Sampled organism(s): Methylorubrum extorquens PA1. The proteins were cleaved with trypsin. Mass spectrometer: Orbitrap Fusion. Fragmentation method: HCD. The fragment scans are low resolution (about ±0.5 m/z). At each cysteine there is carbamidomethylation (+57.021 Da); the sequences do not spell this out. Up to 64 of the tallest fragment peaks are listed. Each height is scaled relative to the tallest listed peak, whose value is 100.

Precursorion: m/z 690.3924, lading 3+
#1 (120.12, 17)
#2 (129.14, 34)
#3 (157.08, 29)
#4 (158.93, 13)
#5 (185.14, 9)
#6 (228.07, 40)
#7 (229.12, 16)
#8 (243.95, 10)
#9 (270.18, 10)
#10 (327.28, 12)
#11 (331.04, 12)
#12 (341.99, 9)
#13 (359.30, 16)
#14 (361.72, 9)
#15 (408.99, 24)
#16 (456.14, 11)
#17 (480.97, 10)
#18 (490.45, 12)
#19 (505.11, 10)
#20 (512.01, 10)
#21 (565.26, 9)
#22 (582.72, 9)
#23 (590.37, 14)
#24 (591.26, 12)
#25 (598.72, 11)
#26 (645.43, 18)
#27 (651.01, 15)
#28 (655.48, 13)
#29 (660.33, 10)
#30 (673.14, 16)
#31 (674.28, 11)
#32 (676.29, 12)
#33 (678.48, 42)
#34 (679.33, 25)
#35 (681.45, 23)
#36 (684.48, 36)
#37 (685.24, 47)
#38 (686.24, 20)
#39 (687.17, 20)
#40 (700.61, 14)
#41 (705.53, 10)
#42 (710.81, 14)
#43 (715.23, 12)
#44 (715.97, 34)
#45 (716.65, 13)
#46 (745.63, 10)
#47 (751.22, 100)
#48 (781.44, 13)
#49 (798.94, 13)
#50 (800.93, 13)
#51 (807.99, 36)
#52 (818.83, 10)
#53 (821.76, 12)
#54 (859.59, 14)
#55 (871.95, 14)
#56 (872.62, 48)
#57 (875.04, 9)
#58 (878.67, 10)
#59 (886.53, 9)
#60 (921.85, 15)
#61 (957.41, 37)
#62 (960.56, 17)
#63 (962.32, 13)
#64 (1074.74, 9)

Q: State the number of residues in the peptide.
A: The peptide has 19 residues.

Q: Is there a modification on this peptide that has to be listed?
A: Yes, it is modified: carbamylation on the N-terminus.

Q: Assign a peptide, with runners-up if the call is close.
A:
- [+43.0058]-IAVELAGEGLISKEEAIKR - 85%

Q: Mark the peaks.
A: a1 (129.14) | b1 (157.08) | b2 (228.07) | b3 (327.28) | b4 (456.14) | y8^2 (480.97) | b12^2 (598.72) | precursor-H2O^3 (684.48) | y12^2 (687.17) | y14^2 (751.22) | y16^2 (871.95) | y17^2 (921.85) | y18^2 (957.41) | y8 (960.56)

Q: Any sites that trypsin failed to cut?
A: Yes, 2; the enzyme did not cut after K13 and K18.